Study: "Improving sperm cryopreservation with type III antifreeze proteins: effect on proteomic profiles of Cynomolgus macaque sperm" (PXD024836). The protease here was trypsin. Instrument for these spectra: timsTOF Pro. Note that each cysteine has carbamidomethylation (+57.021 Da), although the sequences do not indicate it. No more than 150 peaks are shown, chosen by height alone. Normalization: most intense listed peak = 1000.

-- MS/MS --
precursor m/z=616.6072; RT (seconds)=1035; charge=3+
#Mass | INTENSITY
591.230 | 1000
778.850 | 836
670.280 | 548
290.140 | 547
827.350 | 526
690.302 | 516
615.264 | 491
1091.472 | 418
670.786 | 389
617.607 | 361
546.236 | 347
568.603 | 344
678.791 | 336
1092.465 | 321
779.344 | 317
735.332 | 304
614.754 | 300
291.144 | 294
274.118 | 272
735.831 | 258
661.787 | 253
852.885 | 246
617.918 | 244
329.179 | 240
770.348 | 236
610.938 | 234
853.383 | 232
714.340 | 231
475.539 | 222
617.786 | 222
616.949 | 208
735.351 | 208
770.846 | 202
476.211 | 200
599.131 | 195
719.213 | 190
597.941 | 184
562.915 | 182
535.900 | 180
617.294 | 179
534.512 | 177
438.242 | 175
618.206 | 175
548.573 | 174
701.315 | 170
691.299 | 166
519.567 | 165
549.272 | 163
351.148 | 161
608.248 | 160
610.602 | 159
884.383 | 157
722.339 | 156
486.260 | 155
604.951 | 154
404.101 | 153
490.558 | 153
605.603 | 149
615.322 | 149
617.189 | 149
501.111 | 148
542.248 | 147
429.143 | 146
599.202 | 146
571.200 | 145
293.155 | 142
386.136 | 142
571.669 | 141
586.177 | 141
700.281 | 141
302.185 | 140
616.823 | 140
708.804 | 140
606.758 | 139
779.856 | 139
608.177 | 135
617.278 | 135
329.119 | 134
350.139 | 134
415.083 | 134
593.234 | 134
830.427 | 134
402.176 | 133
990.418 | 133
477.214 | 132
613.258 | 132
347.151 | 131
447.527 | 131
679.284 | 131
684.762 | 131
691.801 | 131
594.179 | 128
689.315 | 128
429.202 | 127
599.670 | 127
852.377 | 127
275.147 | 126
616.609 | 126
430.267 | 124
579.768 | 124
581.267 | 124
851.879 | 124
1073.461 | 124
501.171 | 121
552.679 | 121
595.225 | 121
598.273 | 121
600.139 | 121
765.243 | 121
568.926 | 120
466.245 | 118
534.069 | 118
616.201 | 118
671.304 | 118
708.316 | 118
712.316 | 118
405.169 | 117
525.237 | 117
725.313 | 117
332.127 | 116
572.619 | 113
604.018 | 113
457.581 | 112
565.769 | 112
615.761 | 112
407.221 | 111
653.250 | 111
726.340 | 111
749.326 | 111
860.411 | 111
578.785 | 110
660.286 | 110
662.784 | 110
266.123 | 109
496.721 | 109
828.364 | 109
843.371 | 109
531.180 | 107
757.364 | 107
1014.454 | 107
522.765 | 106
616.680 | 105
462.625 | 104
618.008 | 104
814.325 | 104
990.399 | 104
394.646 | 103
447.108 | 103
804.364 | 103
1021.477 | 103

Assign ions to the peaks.
  290.140 y2+ +DR
  405.169 y3+ +N[Deamidated]
  476.211 y4+ +A
  591.230 y5+ +D
  690.302 y6+ +V
  827.350 y7+ +H
  990.418 y8+ +Y
  1091.472 y9+ +T
  546.236 y9++
  614.754 y10++ +H
  678.791 y11++ +Q
  735.351 y12++ +I
  778.850 y13++ +S
  519.567 y13+++
  757.364 b7+
  1021.477 b9+ +TY
  579.768 b10++ +H
  722.339 b13++ +VDA
  1073.461 y9-H2O+
  670.280 y11-NH3++
  726.340 y12-H2O++
  770.348 y13-NH3++
  843.371 y14-H2O++
  274.118 b3-H2O+
  828.364 b15-H2O++
  610.602 precursor-H2O+++
  610.938 precursor-NH3+++
  616.609 precursor+++
  329.179 SIQ internal
  402.176 HTY internal
  477.214 y4+ M+1
  670.786 y11-NH3++ M+1
  691.299 y6+ M+1
  770.846 y13-NH3++ M+1

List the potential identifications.
GSFSIQHTYHVDAN[Deamidated]DR - near certain